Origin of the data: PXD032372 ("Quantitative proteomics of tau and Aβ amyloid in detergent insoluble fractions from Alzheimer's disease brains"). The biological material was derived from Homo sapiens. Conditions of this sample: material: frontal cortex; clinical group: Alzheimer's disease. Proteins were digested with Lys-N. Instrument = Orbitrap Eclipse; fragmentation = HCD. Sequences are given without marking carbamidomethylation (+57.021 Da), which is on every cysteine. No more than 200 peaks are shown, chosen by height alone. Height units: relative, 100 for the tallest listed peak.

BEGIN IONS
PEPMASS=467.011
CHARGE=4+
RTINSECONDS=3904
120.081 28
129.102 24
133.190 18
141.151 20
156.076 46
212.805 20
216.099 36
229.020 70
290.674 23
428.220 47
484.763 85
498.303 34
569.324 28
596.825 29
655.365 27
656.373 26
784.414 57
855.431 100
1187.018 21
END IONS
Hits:
* KALQGASQIIAEIRETH | 90%
Modifications: none
Explained intensity: 51%
Cleavages seen: 4 of 16
Species: Homo sapiens
Order not shown by the fragments: K1-G5, A6-I9, A11-T16
Annotation:
- y1, 156.08
- internal SQ, 216.10
- y7(2+), 428.22
- y8(2+), 484.76
- b5, 498.30
- y10-NH3(2+), 596.83
- y7, 855.43